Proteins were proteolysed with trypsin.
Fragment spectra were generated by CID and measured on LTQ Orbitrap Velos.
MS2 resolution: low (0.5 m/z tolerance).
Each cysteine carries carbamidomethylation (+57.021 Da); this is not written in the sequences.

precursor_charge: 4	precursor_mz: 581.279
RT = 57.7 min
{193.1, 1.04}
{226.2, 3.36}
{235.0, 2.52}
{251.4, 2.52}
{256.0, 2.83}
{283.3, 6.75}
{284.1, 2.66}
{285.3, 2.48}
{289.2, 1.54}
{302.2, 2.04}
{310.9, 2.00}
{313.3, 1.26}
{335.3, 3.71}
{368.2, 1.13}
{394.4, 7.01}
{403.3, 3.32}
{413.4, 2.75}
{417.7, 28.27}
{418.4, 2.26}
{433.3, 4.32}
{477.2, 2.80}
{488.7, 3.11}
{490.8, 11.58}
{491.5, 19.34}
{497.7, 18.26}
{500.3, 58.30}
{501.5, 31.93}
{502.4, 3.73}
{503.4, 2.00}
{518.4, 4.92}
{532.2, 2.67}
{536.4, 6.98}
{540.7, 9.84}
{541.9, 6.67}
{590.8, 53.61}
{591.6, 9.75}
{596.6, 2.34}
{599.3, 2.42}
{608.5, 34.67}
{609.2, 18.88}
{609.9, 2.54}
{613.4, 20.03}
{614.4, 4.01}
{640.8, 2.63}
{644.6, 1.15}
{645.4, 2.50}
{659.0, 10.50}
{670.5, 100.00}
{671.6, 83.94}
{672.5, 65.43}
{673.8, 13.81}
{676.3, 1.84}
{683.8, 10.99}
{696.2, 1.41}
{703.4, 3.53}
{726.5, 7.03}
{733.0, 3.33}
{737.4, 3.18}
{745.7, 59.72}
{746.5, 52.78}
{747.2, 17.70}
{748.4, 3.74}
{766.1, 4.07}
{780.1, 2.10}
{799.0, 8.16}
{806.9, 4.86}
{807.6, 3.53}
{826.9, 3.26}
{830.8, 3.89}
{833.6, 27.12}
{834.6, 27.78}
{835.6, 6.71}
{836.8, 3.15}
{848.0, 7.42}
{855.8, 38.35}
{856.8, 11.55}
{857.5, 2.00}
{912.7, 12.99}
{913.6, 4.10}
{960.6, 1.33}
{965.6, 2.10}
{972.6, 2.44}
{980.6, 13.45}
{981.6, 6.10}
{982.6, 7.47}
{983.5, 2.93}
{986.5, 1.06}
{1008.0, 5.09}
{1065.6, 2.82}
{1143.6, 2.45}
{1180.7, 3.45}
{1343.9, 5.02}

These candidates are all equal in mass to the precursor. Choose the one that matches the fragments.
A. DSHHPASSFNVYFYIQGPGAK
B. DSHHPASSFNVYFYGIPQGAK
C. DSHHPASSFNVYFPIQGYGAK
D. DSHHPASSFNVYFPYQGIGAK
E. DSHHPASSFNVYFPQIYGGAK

B
The matched b and y ions number 16 for A, 23 for B, 15 for C, 14 for D and 17 for E.

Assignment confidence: almost certain, 99%
Marked peaks:
ion	m/z
y4	403.3
y8(2+)	417.7
b4	477.2
y9(2+)	490.8
b13(3+)	497.7
y5	500.3
b10(2+)	540.7
b16(3+)	608.5
y6	613.4
y6 iso1	614.4
b6	645.4
y7	670.5
b18(3+)	683.8
b13(2+)	745.7
b14(2+)	826.9
y8	833.6
b15(2+)	855.8
y9	980.6
y9 iso1	981.6
y10	1143.6